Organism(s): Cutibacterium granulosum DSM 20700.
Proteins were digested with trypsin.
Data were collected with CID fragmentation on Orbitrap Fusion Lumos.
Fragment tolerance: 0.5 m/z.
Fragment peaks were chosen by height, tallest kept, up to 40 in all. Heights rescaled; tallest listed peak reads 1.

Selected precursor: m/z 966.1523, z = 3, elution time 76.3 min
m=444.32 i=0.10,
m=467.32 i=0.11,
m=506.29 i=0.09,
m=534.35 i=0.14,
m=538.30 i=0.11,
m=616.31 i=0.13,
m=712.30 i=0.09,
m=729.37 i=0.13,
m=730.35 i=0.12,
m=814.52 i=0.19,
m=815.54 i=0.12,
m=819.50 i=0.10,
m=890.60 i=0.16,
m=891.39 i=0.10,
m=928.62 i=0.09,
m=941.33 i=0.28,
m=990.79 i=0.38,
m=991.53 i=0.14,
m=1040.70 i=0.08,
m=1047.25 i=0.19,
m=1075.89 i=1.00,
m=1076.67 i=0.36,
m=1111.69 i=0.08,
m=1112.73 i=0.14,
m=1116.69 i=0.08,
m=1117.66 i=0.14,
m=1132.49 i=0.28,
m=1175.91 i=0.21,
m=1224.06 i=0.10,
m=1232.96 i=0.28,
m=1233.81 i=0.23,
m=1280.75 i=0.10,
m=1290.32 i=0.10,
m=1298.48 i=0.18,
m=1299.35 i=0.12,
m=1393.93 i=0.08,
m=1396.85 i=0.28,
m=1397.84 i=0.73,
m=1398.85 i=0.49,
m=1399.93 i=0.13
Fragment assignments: 444.32 -> y4 | 890.60 -> y16²⁺ | 941.33 -> y17²⁺ +T | 990.79 -> y18²⁺ +V | 1047.25 -> y19²⁺ +I | 1075.89 -> y20²⁺ +G | 1232.96 -> y23²⁺ +NSI | 1298.48 -> y24²⁺ +M | 1117.66 -> b11 | 1280.75 -> b12 +Y | 1393.93 -> b13 +L | 729.37 -> b7-H2O | 616.31 -> y6 or b6-H2O | 1132.49 -> y21²⁺ or b21-H2O²⁺ | 1175.91 -> y22²⁺ or y11
Candidates, best first:
1. DSVMNSIGIVTYLNDVIGHHN[Deamidated]GDLVGR (prob. 55%)
2. DSVMNSIGIVTYLN[Deamidated]DVIGHHNGDLVGR (prob. 25%)
Measured neutral mass: 2895.435 Da